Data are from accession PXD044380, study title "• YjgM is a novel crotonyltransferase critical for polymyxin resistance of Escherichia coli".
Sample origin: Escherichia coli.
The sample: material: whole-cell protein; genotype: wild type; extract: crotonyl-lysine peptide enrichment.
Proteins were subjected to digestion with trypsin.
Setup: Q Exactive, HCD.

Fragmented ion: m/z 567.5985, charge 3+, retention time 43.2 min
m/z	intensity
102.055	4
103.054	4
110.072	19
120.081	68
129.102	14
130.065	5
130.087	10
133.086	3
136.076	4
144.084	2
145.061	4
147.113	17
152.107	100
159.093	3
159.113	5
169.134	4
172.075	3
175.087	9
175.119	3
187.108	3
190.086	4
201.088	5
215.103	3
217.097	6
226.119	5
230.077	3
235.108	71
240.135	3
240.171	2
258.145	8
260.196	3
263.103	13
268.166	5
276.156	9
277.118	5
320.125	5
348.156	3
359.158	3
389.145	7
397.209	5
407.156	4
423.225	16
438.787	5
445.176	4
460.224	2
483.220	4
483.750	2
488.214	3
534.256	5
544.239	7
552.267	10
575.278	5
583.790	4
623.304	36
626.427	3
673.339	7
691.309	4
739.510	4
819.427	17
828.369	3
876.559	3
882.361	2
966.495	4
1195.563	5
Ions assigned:
147.113	y1
276.156	y2
423.225	y3
552.267	y4
623.304	y5
819.427	y6
966.495	y7
483.750	y7++
1195.563	y9
263.103	b2
320.125	b3
407.156	b4
882.361	b8
129.102	y1-H2O
130.087	y1-NH3
258.145	y2-H2O
534.256	y4-H2O
389.145	b4-H2O
488.214	b5-H2O
235.108	a2
145.061	internal-GS
159.113	internal-SV-CO
187.108	internal-SV
201.088	internal-AE
215.103	internal-VD
230.077	internal-DN
240.171	internal-K[+68.0262]A-CO
268.166	internal-K[+68.0262]A
277.118	internal-EF
348.156	internal-AEF
359.158	internal-GSVD
397.209	internal-K[+68.0262]AE
102.055	imm E
120.081	imm F
Putative IDs:
1. DFGSVDNFK[+68.0262]AEFEK | 0.99
Mods: crotonylation on K9 | Calculated monoisotopic mass: 1699.7730 Da | Cleavages seen: 11 of 13 | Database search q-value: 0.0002 | Source protein: Superoxide dismutase [Mn] (sodA, P66828) | Location: 106-119 | Protein's organism: Escherichia coli